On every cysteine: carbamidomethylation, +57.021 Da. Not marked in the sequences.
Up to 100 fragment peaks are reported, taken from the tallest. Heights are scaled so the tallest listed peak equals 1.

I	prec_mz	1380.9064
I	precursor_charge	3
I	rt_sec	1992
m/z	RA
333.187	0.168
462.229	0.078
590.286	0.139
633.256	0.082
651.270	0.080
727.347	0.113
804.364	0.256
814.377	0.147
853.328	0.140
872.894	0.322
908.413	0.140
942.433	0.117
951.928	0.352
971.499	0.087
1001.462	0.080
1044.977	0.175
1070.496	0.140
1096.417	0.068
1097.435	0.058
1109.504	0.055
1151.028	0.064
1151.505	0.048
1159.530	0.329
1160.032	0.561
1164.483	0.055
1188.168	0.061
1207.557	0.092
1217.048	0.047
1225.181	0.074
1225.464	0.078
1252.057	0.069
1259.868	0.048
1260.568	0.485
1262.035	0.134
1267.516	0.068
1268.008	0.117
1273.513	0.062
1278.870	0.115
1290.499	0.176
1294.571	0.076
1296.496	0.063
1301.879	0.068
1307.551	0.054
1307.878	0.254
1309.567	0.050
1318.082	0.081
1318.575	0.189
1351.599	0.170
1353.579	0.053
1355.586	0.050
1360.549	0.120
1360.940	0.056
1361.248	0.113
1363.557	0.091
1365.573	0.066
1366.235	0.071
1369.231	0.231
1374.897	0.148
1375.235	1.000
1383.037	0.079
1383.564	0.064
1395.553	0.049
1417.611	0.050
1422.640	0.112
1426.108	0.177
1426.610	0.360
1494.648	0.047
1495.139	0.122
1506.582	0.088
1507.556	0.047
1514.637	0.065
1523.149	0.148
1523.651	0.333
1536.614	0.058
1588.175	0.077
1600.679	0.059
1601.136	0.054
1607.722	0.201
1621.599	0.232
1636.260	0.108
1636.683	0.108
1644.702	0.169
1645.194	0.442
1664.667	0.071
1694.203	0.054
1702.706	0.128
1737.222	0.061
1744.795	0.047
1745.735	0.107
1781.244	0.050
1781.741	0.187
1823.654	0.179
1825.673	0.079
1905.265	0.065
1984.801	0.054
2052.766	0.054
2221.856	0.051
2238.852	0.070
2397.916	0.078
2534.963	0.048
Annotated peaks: y3 = 333.187, y4 = 462.229, y5 = 590.286, y6 = 727.347, y7 = 814.377, y8 = 942.433, y9 = 1070.496, y10 = 1207.557, y11 = 1294.571, y12 = 1351.599, y13 = 1422.640, y15 = 1607.722, y15 2+ = 804.364, y16 = 1744.795, y16 2+ = 872.894, y17 2+ = 908.413, y18 2+ = 951.928, y19 2+ = 1001.462, y20 2+ = 1044.977, y22 2+ = 1159.530, y23 2+ = 1217.048, y24 2+ = 1260.568, y25 2+ = 1318.082, y27 2+ = 1426.108, y28 2+ = 1494.648, y29 2+ = 1523.149, y31 2+ = 1644.702, y33 2+ = 1745.735, y34 2+ = 1781.244, y38 3+ = 1307.551, b7 = 651.270, b9 = 853.328, b11 = 1096.417, b13 = 1290.499, b15 = 1506.582, b16 = 1621.599, b18 = 1823.654, b20 = 2052.766, b22 = 2238.852, b28 2+ = 1395.553, y22-NH3 2+ = 1151.028, y24-NH3 2+ = 1252.057, y25-NH3 2+ = 1309.567, y27-NH3 2+ = 1417.611, y29-NH3 2+ = 1514.637, y33-NH3 2+ = 1737.222, b7-H2O = 633.256, b22-NH3 = 2221.856, precursor-H2O 3+ = 1374.897, precursor-NH3 3+ = 1375.235, y22 2+ isotope = 1160.032, y25 2+ isotope = 1318.575, y27 2+ isotope = 1426.610, y28 2+ isotope = 1495.139, y29 2+ isotope = 1523.651, y31 2+ isotope = 1645.194, y34 2+ isotope = 1781.741
Shortlist:
#1 GYSGSQASDNEGHSEDSDTQSVSAHGQAGSHQQSHQESAR (0.99)
PTMs: none
Theoretical neutral mass: 4139.7058 Da
Precursor error: -2.0 ppm
Bond coverage: 28 of 39
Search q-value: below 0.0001
Source protein: Filaggrin (FLG, P20930)
Species: Homo sapiens
Measured neutral mass: 4139.697 Da
Order taken from the database: G1-Y2, S3-Q6, S8-D9, N10-E11, S14-E15, T19-Q20, G26-Q27, S38-R40

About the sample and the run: Sample species: Homo sapiens. Conditions of this sample: material: reconstructed human epidermis. Digestion was done with trypsin. Spectrometer: Q Exactive HF.